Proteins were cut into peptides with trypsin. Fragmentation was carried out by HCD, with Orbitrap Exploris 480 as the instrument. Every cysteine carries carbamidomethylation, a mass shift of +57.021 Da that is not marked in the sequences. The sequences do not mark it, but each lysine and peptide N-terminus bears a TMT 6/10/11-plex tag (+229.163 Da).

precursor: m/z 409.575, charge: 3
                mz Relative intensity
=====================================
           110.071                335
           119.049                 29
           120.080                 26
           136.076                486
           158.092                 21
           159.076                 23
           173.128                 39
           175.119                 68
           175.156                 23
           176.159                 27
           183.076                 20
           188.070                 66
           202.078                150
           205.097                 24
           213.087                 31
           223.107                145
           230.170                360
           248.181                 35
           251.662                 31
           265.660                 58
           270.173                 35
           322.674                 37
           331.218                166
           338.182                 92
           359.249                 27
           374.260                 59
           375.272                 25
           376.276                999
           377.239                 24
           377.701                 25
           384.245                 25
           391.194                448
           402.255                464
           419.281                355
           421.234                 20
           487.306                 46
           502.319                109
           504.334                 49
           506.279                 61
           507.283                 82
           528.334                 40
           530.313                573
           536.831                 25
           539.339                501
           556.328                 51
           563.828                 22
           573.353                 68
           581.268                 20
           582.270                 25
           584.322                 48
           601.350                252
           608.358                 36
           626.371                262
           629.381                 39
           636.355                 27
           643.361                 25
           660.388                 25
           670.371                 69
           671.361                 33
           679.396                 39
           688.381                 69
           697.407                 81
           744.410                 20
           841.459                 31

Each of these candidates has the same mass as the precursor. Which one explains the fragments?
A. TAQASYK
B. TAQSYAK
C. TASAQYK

Answer: A, TAQASYK. Matched fragment ions of the b and y series: 10 for A, 5 for B and 6 for C.

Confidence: 0.99
Matched peaks: 136.076 immonium Y; 159.076 int. AS; 230.170 intact tag; 270.173 y2(2+); 331.218 b1; 359.249 y1-NH3; 374.260 a2; 376.276 y1; 384.245 b2-H2O; 402.255 b2; 502.319 a3; 530.313 b3; 539.339 y2; 573.353 a4; 584.322 b4-NH3; 601.350 b4; 608.358 y3-H2O; 626.371 y3; 660.388 a5; 670.371 b5-H2O; 671.361 b5-NH3; 679.396 y4-H2O; 688.381 b5; 697.407 y4